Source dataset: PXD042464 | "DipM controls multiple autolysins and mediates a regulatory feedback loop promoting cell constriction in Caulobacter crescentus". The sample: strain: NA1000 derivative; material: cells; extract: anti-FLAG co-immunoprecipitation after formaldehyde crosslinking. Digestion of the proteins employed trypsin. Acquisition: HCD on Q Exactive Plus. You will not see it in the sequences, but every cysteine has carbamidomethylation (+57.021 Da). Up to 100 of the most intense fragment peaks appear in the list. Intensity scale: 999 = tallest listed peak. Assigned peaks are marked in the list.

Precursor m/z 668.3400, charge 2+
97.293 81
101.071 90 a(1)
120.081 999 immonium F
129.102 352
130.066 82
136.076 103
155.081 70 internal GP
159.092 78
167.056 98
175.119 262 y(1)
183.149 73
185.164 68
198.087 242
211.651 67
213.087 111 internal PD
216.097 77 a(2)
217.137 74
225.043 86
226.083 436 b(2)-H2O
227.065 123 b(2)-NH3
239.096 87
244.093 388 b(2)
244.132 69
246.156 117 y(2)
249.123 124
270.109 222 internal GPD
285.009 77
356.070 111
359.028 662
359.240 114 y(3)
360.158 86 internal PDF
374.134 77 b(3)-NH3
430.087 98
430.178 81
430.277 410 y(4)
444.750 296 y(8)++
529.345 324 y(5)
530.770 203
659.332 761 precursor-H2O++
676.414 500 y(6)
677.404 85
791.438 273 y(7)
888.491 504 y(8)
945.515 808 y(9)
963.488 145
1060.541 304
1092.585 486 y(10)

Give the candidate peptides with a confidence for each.
#1 QDFGPDFVALAR, probability 99%

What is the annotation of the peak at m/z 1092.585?
m/z 1092.585 is due to y(10), that is, the last 10 residues (FGPDFVALAR), charge 1+.

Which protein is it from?
Uncharacterized protein (CCNA_01929, A0A0H3C938), residues 84 to 95.

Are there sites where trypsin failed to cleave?
None present.

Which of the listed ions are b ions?
b2.